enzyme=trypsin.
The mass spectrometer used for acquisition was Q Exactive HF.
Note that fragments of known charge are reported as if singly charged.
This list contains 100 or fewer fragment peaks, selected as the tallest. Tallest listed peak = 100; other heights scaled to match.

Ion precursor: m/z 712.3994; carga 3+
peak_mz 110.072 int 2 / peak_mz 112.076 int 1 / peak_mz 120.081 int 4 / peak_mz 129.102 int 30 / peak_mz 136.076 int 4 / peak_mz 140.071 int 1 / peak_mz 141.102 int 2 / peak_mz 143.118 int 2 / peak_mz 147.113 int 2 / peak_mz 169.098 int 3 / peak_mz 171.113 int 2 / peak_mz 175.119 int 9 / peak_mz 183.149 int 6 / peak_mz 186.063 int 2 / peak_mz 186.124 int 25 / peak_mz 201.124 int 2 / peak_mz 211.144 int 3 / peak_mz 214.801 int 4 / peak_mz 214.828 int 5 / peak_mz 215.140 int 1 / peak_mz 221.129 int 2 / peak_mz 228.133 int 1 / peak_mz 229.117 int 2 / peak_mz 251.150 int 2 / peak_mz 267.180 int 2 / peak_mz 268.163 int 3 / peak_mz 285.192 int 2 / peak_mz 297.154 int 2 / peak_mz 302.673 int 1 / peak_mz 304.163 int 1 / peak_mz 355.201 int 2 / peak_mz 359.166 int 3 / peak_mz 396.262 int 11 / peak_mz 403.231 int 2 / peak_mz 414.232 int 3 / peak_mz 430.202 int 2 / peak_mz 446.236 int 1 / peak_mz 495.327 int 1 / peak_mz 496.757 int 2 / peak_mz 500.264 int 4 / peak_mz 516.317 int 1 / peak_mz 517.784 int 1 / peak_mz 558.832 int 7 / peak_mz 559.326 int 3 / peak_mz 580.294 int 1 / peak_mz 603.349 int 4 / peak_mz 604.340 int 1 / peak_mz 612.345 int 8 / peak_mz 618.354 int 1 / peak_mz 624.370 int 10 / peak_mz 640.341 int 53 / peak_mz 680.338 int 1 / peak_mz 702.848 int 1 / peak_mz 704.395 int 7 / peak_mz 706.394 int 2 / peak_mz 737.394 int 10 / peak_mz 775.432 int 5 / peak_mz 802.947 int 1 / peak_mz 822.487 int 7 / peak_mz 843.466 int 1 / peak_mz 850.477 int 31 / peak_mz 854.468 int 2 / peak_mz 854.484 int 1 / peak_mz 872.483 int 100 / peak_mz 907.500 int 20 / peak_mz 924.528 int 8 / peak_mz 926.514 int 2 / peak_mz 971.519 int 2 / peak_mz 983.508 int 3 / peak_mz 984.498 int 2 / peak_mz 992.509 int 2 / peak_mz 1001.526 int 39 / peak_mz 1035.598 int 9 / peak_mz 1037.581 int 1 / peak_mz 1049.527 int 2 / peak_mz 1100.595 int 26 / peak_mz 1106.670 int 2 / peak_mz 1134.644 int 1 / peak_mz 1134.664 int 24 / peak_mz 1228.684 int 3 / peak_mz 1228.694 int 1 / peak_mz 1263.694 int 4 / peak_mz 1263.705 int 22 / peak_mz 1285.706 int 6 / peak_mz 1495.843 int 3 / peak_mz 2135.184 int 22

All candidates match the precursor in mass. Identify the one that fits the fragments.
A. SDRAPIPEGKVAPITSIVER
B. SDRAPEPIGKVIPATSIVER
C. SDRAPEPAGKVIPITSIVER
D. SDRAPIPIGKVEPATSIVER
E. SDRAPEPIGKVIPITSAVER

D (SDRAPIPIGKVEPATSIVER).

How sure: 99%
Ions assigned:
141.102	int. AP-CO
143.118	int. IG-CO
169.098	int. AP
171.113	int. IG
175.119	y1+
183.149	int. PI-CO
186.124	int. GK
201.124	int. SI
211.144	int. PI
229.117	int. VE
268.163	int. PIG
285.192	int. GKV
304.163	y2+
359.166	b3+
396.262	int. PIGK
403.231	y3+
414.232	int. GKVE
430.202	b4+
495.327	int. PIGKV
516.317	y4+
558.832	b11-H2O++
559.326	b11-NH3++
603.349	y5+
612.345	a6+
624.370	int. PIGKVE
640.341	b6+
704.395	y6+
706.394	parent-H2O+++
737.394	b7+
775.432	y7+
822.487	a8+
850.477	b8+
854.468	y8-H2O+
872.483	y8+
907.500	b9+
983.508	y9-H2O+
984.498	y9-NH3+
1001.526	y9+
1035.598	b10+
1100.595	y10+
1106.670	a11+
1134.664	b11+
1228.694	y11+
1263.705	b12+
1285.706	y12+
1495.843	y14+
2135.184	parent+